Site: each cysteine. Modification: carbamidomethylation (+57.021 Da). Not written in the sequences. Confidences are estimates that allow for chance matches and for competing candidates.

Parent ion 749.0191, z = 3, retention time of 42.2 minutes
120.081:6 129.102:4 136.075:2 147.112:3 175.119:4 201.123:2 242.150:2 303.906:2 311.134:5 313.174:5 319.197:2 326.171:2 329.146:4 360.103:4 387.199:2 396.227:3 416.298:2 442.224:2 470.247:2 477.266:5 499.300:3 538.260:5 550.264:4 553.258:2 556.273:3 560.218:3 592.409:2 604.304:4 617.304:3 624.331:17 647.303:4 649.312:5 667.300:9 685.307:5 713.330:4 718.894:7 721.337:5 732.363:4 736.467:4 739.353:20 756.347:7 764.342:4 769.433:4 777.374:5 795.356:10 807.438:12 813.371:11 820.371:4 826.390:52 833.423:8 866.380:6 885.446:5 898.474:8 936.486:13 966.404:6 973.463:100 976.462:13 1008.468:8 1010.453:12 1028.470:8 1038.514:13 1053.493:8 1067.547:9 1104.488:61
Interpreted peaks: 147.112: y1, 319.197: y3, 477.266: y5, 624.331: y6, 739.353: y7, 826.390: y8, 973.463: y9, 1104.488: y10, 329.146: b3, 442.224: b4, 556.273: b5, 685.307: b6, 756.347: b7, 813.371: b8, 1028.470: b11, 129.102: y1-H2O, 201.123: y2-NH3, 721.337: y7-H2O, 311.134: b3-H2O, 538.260: b5-H2O, 667.300: b6-H2O, 795.356: b8-H2O, 1010.453: b11-H2O, 242.150: internal-QL, 120.081: immonium F
Best candidate: EAQLNEAGAGSIMFSDFGTTAK
Estimated probability: 99%
Chemical formula: C96H149N25O35S
Calculated mass: 2244.0369 Da
Mass error: -0.6 ppm
Explained intensity: 64%
Cleavages seen: 15 of 21
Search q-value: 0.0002
Stretches of unproven order: E1-Q3, A9-S11, G18-T19, T20-A21

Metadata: The sample was obtained from Polytomella sp. SAG 198.80. Cleavage enzyme: trypsin. The measurements were made on Q Exactive HF.